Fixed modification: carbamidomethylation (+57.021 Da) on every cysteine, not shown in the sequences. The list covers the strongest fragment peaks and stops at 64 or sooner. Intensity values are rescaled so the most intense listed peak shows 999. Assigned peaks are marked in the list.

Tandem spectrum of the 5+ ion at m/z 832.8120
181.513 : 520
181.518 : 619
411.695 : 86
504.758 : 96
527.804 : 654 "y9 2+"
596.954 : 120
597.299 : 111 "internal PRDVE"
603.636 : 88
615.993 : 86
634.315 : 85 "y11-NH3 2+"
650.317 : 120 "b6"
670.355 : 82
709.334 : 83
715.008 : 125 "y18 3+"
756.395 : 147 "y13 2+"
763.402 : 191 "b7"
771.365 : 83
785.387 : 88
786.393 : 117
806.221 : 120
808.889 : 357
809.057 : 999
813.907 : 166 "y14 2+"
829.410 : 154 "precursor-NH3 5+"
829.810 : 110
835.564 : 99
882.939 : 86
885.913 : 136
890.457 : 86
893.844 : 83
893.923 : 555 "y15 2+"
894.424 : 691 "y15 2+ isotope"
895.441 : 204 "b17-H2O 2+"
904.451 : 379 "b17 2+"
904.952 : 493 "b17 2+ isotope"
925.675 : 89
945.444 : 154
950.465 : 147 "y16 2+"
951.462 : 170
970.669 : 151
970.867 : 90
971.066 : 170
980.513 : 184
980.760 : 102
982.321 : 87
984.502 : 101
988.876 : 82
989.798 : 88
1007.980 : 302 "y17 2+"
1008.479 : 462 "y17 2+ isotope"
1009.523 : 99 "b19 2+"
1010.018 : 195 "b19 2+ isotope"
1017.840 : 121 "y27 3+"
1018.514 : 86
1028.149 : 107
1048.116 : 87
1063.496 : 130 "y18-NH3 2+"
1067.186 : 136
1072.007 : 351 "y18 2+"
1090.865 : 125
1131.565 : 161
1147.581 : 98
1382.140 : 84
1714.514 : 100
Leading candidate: KM(+15.99)TTTALQAM(+15.99)ATAKPETPIQDICDNLDDPRDVEIVAR
Match probability: 90%
Chemical formula: C173H291N49O63S3
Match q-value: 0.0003
Precursor neutral mass: 4159.024 Da

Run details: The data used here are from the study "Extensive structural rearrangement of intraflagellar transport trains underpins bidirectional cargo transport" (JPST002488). Species sampled: Chlamydomonas reinhardtii. Recorded for this sample: strain: CC-4422 (dhc1b-3, mt+); genotype: dhc1b-3 temperature-sensitive dynein-2 heavy chain mutant; material: cilia; treatment: 34 °C for 10 hours, in situ DSSO cross-linking; medium: Tris-acetate-phosphate (TAP); extract: DSSO cross-linked peptides, size exclusion chromatography fraction; fraction: SEC B2. Digest: trypsin. Instrument of acquisition: Orbitrap Eclipse.